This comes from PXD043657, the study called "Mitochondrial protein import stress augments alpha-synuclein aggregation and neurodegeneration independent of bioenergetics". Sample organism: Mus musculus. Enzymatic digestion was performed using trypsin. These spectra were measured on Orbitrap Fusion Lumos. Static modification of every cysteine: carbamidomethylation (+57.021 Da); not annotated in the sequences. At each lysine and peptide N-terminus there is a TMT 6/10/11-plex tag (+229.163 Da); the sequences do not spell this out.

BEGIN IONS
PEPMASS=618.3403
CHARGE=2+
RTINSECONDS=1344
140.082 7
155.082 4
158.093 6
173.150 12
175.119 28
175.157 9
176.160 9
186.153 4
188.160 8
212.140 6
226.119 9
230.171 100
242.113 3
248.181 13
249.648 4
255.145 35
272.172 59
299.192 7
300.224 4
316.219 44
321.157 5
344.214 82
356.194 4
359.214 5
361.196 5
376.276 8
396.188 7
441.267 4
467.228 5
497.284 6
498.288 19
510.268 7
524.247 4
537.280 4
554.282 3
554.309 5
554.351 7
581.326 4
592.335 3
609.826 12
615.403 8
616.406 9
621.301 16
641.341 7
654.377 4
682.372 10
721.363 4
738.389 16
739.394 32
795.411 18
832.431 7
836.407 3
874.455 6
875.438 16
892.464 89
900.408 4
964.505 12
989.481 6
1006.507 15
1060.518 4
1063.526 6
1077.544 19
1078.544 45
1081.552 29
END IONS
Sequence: NPGPSGPQPR (secure)
Modifications: only the fixed ones | Formula: C50[13C]4H87N16[15N]O16 | Mass error: +3.2 ppm | Intensity explained: 68% | Protein's organism: Mus musculus | Order not shown by the fragments: P7-Q8
Annotated peaks:
mz,ion
175.119,y1+
272.172,y2+
497.284,y4+
554.309,y5+
641.341,y6+
738.389,y7+
795.411,y8+
892.464,y9+
344.214,b1+
441.267,b2+
498.288,b3+
682.372,b5+
739.394,b6+
964.505,b8+
158.093,y1-NH3+
255.145,y2-NH3+
537.280,y5-NH3+
721.363,y7-NH3+
874.455,y9-H2O+
875.438,y9-NH3+
316.219,a1+
654.377,a5+
609.826,p-NH3++
155.082,int(PG)
226.119,int(PQ)
242.113,int(GPS)
396.188,int(PGPSG)
467.228,int(PSGPQ)
230.171,whole tag